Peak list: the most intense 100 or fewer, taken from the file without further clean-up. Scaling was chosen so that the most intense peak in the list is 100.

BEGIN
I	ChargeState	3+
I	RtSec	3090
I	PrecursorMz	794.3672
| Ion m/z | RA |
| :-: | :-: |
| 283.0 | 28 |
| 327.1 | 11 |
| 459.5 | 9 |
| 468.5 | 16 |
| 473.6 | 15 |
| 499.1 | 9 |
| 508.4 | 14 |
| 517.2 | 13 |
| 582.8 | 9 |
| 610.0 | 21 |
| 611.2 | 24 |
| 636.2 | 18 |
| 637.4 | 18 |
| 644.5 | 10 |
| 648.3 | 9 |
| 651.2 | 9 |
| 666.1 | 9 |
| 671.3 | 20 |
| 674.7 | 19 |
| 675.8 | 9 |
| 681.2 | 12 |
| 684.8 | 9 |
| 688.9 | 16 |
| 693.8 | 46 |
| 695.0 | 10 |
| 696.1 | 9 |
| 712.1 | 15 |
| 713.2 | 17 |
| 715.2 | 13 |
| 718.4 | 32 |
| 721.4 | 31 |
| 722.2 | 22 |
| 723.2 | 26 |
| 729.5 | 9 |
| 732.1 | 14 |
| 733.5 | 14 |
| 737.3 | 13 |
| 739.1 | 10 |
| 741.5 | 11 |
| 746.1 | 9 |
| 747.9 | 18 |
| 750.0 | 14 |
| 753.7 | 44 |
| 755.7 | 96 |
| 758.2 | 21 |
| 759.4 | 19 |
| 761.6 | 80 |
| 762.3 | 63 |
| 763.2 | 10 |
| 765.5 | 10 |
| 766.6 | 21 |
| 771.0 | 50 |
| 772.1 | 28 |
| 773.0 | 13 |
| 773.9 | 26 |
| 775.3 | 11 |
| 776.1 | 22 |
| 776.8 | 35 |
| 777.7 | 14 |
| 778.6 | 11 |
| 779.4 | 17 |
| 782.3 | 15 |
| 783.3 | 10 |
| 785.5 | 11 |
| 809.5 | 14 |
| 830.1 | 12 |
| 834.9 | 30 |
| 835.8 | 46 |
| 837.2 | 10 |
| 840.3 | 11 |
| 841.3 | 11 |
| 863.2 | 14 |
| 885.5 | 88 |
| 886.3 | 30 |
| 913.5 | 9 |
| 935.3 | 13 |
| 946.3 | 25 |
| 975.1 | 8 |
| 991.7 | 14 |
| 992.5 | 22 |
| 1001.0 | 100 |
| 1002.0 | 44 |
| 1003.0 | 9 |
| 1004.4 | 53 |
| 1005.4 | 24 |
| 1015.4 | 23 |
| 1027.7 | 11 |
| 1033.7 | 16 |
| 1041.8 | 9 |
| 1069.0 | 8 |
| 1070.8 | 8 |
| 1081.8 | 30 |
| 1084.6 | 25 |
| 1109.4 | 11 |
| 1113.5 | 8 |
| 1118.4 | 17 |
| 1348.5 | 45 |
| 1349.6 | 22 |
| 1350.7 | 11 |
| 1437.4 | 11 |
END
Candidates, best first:
  RGS[Phospho]PAFLHSPSC[Carbamidomethyl]PAIISC[Carbamidomethyl]SEK, probability 0.85
  RGSPAFLHS[Phospho]PSC[Carbamidomethyl]PAIISC[Carbamidomethyl]SEK, probability 0.05
Formula: C98H158N29O34PS2; Mass error: +3.9 ppm; Intensity explained: 26%; Bonds covered: 7 of 20
Fragment matches, taking the likeliest candidate: y6 723.2, y9 1004.4, y10^2 582.8, y12 1348.5, y12^2 674.7, y13^2 718.4, y18^2 1001.0, y19^2 1084.6, b8 946.3, b15^2 830.1, b3-H3PO4 283.0, b9-H2O 1015.4, b13-H3PO4^2 688.9, b20-H3PO4^2 1069.0, b9^2 or b10-H3PO4^2 517.2, precursor-H3PO4^3 761.6, y9+i 1005.4, y12+i 1349.6

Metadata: Cleaved with trypsin. Precursor fragmentation: CID. Fragments were measured at unit resolution, so match them within 0.5 m/z.